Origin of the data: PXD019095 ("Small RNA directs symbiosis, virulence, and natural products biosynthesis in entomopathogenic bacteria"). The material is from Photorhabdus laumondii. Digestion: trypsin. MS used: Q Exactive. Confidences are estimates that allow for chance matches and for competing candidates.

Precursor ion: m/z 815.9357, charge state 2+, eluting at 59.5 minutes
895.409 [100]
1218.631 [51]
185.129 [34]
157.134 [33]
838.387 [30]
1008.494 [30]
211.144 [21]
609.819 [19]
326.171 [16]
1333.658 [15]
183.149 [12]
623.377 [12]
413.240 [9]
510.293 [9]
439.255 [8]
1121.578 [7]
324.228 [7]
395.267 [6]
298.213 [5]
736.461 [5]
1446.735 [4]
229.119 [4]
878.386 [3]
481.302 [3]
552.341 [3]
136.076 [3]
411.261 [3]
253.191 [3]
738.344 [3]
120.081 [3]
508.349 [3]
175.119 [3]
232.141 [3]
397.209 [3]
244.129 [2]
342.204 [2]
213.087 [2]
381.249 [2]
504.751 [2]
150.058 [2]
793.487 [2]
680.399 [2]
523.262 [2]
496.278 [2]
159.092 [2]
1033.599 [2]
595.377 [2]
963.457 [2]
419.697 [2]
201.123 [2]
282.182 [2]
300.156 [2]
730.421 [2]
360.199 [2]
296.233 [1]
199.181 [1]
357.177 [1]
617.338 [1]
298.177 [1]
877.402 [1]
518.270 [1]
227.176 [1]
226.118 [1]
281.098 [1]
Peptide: AIIDPLIGPMSYQGR [confident, 99%]
Formula: C73H119N19O21S
Precursor error: +1.2 ppm
Explained intensity: 89%
Bond coverage: 11 of 14
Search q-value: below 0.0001
Interpreted peaks: Imm-Y at 136.076 | a(2) at 157.134 | y(1) at 175.119 | int. PL-CO at 183.149 | b(2) at 185.129 | int. II-CO at 199.181 | int. ID-CO at 201.123 | int. PL at 211.144 | int. DP at 213.087 | int. II at 227.176 | int. ID at 229.119 | y(2) at 232.141 | b(3) at 298.213 | int. PLI at 324.228 | int. IDP at 326.171 | int. IID at 342.204 | y(3) at 360.199 | int. PLIG at 381.249 | b(4) at 413.240 | y(7)^2 at 419.697 | int. IIDP at 439.255 | y(9)^2 at 504.751 | b(5) at 510.293 | y(4) at 523.262 | a(6) at 595.377 | y(11)^2 at 609.819 | b(6) at 623.377 | b(7) at 736.461 | b(8) at 793.487 | y(7) at 838.387 | y(8)-H2O at 877.402 | y(8)-NH3 at 878.386 | y(8) at 895.409 | y(9) at 1008.494 | y(10) at 1121.578 | y(11) at 1218.631 | y(12) at 1333.658 | y(13) at 1446.735